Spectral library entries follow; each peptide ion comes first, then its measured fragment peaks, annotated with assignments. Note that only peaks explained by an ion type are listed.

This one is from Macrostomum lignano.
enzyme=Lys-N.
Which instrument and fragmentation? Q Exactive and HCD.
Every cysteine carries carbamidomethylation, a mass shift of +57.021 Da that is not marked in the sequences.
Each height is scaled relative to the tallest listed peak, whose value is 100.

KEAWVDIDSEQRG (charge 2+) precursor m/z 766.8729
101.108   17 a1
159.092   23 imm. W
240.135   64 b2-H2O
241.119   12 b2-NH3
258.124   24 internal-AW
258.145   27 b2
311.172   19 b3-H2O
312.156   11 b3-NH3
329.182   29 b3
360.199   41 y3
387.167   11 internal-EAW
487.268   18 a4
515.262   17 b4
576.275   75 y5
586.337   15 a5
614.331   16 b5
691.302   32 y6
729.356   14 b6
757.860   7 precursor-H2O^2+
758.362   9 precursor-NH3^2+
804.386   56 y7
919.413   100 y8
1018.482   79 y9
1204.561   41 y10
1275.598   62 y11
1404.642   29 y12
How sure: secure

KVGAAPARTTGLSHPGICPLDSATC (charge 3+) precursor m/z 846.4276
110.072   16 imm. H
133.043   17 imm. C(cam)
179.049   100 y1
211.145   5 b2-NH3
228.171   7 b2
262.086   10 y2-H2O
280.097   85 y2
326.171   9 internal-PLD
333.123   6 y3-H2O
420.155   5 y4-H2O
428.196   10 internal-PGIC
486.203   5 internal-CPLD
674.380   17 b14^2+
745.318   5 y7-H2O
751.415   7 b16^2+
763.330   8 y7
807.960   14 b17^2+
887.974   14 b18^2+
993.043   7 b20^2+
1050.557   19 b21^2+
1085.067   8 b22-H2O^2+
1094.070   9 b22^2+
1120.586   16 b23-H2O^2+
1129.593   16 b23^2+
1155.555   11 y23^2+
1171.111   7 b24-H2O^2+
1180.116   6 b24^2+
1190.519   9 y11
1205.087   5 y24^2+
1347.753   21 b14
How sure: secure